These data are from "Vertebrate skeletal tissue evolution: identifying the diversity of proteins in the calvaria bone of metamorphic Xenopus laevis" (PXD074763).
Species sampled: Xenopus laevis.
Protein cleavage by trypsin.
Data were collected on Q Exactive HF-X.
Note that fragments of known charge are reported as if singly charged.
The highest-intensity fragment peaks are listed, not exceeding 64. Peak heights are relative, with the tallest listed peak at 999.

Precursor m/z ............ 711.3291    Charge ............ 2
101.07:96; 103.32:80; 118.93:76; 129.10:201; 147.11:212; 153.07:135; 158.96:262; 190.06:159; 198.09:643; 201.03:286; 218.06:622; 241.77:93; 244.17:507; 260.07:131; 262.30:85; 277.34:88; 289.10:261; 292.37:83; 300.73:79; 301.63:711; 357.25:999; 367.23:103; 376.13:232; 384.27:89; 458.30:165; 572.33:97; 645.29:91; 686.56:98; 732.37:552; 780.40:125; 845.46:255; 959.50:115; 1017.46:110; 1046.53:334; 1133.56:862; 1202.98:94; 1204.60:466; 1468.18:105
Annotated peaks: 147.11 = y1+ | 357.25 = y3+ | 458.30 = y4+ | 572.33 = y5+ | 732.37 = y6+ | 845.46 = y7+ | 959.50 = y8+ | 1046.53 = y9+ | 1133.56 = y10+ | 1204.60 = y11+ | 218.06 = b2+ | 289.10 = b3+ | 376.13 = b4+ | 129.10 = y1-H2O+ | 190.06 = a2+
Top hit: GC[+57.0215]ASSNIC[+57.0215]NTPLK
Match confidence: 99%
Mods: carbamidomethylation on C2 and carbamidomethylation on C8 | Chemical formula: C56H96N18O21S2 | Matched intensity: 57% | From protein: Uncharacterized protein LOC108697054 (LOC108697054, A0A1L8FNW9) | Protein positions: 152-164 | Organism: Xenopus laevis | Precursor neutral mass: 1420.644 Da